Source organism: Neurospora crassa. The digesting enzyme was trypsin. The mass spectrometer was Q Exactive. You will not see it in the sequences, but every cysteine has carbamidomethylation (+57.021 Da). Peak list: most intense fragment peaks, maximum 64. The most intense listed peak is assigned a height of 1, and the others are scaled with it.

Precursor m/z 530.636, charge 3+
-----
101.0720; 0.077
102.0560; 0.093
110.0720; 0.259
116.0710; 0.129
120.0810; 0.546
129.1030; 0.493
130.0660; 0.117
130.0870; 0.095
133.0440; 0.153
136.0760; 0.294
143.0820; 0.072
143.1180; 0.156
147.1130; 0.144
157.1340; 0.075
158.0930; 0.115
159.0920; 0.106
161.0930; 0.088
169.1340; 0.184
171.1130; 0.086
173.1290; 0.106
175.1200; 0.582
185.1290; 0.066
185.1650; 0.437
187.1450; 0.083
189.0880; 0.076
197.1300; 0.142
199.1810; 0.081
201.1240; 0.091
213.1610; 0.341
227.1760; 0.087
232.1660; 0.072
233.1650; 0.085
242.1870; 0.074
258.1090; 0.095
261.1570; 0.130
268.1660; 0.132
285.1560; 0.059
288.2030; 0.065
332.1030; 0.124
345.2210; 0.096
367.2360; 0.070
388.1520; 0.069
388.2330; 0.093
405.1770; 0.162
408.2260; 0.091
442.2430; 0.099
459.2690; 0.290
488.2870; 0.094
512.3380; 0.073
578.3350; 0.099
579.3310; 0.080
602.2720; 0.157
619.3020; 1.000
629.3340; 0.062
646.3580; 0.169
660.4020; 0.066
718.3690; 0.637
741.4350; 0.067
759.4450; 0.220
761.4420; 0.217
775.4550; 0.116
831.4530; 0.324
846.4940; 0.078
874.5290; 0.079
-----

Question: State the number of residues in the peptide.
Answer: The peptide has 13 residues.

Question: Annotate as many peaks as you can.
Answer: 175.1200 y1 +R, 288.2030 y2 +I, 345.2210 y3 +G, 459.2690 y4 +N, 619.3020 y5 +C, 718.3690 y6 +V, 831.4530 y7 +L, 242.1870 b2 +LK, 646.3580 b5 +QEF, 759.4450 b6 +I, 158.0930 y1-NH3, 442.2430 y4-NH3, 602.2720 y5-NH3, 629.3340 b5-NH3, 741.4350 b6-H2O, 143.1180 GI-CO internal, 171.1130 GI internal, 185.1650 LV-CO internal, 199.1810 IL-CO internal, 213.1610 LV internal, 227.1760 IL internal, 258.1090 QE internal, 285.1560 NGI internal, 332.1030 CNG internal, 405.1770 QEF internal, 101.0720 immonium Q, 102.0560 immonium E, 120.0810 immonium F, 133.0440 immonium C(cam)

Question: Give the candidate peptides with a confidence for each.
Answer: LKQEFILVCNGIR
Certainty: probable, 90%

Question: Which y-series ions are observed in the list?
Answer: y1, y2, y3, y4, y5, y6 and y7.